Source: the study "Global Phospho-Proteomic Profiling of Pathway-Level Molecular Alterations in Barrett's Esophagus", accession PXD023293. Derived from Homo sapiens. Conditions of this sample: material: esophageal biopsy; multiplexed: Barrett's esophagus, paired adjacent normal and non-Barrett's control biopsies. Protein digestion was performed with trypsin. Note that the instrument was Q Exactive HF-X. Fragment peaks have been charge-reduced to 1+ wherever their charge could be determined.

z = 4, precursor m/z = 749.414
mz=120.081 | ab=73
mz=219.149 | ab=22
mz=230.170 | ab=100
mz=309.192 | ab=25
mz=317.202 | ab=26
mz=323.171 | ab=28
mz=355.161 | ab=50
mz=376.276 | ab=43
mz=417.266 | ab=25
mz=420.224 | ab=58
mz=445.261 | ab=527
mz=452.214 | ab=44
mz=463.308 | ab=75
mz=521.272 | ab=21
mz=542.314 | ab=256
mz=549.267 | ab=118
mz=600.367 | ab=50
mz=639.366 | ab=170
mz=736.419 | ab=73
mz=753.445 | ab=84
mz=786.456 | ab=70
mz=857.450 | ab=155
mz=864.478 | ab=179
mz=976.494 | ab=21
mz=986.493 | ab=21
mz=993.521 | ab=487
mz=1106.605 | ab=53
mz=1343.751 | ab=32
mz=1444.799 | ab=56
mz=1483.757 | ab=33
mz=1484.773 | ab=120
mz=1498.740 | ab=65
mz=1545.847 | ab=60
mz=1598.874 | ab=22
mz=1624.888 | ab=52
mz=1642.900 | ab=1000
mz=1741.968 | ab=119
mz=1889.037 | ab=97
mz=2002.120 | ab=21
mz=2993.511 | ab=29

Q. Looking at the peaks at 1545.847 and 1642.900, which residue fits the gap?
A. gap=97.053; residue=proline (P); residue mass=97.053

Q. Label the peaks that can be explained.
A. 376.276 is y1, 463.308 is y2, 600.367 is y3, 857.450 is y5, 986.493 is y6, 1343.751 is y7, 1444.799 is y8, 1545.847 is y9, 1642.900 is y10, 1741.968 is y11, 1889.037 is y12, 2002.120 is y13, 317.202 is b1, 445.261 is b2, 542.314 is b3, 639.366 is b4, 736.419 is b5, 864.478 is b6, 993.521 is b7, 1106.605 is b8, 420.224 is y5-H2O++, 1624.888 is y10-H2O, 976.494 is b7-NH3, 417.266 is a2, 323.171 is int. QPP, 355.161 is int. PQE, 452.214 is int. PPQE, 549.267 is int. PPPQE, 786.456 is int. PTTK[TMT6plex]E, 120.081 is imm F, 230.170 is cleaved tag

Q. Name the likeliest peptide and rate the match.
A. [TMT6plex]-SQPPPQEIFVPTTK[TMT6plex]EPC[Carbamidomethyl]HSK[TMT6plex] (very high, 99%)